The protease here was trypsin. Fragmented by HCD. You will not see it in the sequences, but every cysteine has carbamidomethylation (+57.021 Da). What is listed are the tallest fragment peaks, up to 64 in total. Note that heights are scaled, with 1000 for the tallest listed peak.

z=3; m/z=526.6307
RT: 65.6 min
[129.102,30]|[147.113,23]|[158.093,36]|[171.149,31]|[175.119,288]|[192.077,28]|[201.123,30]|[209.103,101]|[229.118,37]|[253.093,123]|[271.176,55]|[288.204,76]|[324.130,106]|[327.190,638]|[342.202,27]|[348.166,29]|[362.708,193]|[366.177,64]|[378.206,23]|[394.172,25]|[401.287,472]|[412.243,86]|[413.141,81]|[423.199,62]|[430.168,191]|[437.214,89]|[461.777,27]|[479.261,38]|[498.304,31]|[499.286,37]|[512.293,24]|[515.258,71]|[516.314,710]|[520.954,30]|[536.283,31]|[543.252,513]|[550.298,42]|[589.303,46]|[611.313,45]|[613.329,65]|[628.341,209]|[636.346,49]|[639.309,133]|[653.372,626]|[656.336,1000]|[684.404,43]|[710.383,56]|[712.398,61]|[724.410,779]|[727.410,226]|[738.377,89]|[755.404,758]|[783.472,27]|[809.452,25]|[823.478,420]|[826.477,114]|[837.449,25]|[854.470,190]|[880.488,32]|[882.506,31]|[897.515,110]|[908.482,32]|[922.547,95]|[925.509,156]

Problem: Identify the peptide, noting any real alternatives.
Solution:
* (+43.01)-DRDLLVVAHDLIR 0.99

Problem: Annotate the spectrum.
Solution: {"y1": 175.119, "y2": 288.204, "y3": 401.287, "y4": 516.314, "y5": 653.372, "y5 2+": 327.190, "y6": 724.410, "y6 2+": 362.708, "y7": 823.478, "y7 2+": 412.243, "y8": 922.547, "y8 2+": 461.777, "b3": 430.168, "b4": 543.252, "b5": 656.336, "b6": 755.404, "b6 2+": 378.206, "b7": 854.470, "b8": 925.509, "b10 2+": 589.303, "y1-NH3": 158.093, "y2-NH3": 271.176, "y4-H2O": 498.304, "y4-NH3": 499.286, "y5-NH3": 636.346, "b3-NH3": 413.141, "b5-NH3": 639.309, "b6-NH3": 738.377, "b7-NH3": 837.449, "b8-NH3": 908.482, "a4": 515.258, "a5": 628.341, "a6": 727.410, "a7": 826.477, "a8": 897.515, "precursor-NH3 3+": 520.954, "int DL-CO": 201.123, "int AH": 209.103, "int DL": 229.118, "int HD": 253.093, "int AHD": 324.130, "int DLL": 342.202, "int HDL": 366.177, "int VAHD": 423.199, "int AHDL": 437.214, "int HDLI": 479.261}